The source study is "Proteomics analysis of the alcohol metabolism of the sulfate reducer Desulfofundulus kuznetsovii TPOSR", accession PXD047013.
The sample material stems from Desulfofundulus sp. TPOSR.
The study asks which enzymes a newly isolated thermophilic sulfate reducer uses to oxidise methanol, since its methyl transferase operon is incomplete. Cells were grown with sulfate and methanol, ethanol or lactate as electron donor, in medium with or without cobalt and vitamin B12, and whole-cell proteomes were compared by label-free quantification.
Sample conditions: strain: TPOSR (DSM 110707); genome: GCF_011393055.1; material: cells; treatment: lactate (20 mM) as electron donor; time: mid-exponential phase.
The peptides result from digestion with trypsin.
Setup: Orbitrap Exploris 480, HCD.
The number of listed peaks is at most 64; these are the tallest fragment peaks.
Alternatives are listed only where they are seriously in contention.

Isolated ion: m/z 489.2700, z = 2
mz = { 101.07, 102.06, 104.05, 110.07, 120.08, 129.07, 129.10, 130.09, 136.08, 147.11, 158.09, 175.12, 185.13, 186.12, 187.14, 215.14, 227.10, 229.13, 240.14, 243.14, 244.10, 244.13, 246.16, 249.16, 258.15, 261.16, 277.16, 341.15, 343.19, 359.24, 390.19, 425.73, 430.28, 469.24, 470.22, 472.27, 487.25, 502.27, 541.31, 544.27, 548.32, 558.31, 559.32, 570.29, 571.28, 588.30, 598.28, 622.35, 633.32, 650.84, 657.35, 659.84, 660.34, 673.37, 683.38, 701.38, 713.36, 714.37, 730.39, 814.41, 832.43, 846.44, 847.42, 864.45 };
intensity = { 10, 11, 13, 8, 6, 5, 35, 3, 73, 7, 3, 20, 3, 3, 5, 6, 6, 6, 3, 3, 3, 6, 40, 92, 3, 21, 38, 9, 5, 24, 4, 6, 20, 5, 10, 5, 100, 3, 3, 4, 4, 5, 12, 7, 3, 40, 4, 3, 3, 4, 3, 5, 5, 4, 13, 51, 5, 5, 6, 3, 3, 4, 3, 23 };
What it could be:
* LYLTPENK, probability 0.99
Modifications: none; Chemical formula: C45H72N10O14; Calculated mass: 976.5229 Da; Observed mass: 976.525 Da; Order not shown by the fragments: P5-E6
Assignments: y1 at 147.11, y2 at 261.16, y4 at 487.25, y4 2+ at 244.13, y5 at 588.30, y6 at 701.38, y7 at 864.45, b2 at 277.16, y1-H2O at 129.10, y1-NH3 at 130.09, y4-H2O at 469.24, y4-NH3 at 470.22, y5-H2O at 570.29, y6-H2O at 683.38, y7-H2O at 846.44, y7-NH3 at 847.42, a2 at 249.16, int(LT-CO) at 187.14, int(LT) at 215.14, int(PE) at 227.10, int(EN) at 244.10, int(PEN) at 341.15, E immonium at 102.06, Y immonium at 136.08
Apparently also in the isolation window: MKELMTGNEAIAR/3 at m/z 488.58, with y1 at 175.12, y2 at 246.16, y3 at 359.24, y4 at 430.28, b4 at 502.27, y5 at 559.32, y6 at 673.37, y7 at 730.39